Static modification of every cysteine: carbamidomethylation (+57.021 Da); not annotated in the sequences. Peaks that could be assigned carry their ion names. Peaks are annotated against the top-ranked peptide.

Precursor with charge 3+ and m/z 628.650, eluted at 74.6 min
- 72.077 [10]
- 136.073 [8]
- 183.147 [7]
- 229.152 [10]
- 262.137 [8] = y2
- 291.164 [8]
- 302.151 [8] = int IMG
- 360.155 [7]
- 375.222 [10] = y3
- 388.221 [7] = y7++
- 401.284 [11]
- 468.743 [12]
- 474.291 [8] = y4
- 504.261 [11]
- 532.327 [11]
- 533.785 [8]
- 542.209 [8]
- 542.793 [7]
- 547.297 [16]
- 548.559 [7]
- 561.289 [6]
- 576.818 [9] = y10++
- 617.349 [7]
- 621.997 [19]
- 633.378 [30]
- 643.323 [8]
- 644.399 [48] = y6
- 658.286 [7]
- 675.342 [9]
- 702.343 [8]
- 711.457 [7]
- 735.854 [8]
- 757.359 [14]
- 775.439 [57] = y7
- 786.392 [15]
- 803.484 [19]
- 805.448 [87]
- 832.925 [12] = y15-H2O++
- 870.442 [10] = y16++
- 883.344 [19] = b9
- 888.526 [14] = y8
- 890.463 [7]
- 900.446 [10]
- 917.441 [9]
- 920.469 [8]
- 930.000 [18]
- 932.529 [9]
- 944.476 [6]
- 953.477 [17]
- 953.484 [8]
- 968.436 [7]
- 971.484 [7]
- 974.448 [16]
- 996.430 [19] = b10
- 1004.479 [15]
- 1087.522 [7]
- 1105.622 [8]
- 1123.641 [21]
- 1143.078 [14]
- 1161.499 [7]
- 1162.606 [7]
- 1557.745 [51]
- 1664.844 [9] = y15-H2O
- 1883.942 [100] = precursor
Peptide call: SGGSVNETELIMGLVIDK plus a sodium ion in place of a proton (+21.982 Da), site not determined
How sure: strong, 90%
Next best: -
Organism: Cuniculiplasma divulgatum | Precursor neutral mass: 1882.928 Da

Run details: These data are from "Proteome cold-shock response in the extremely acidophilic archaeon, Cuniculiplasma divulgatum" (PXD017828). This one is from Cuniculiplasma divulgatum. Sample details: strain: S5 (JCM 30642T); material: cells; medium: modified DSMZ medium 88. Cleaved with trypsin.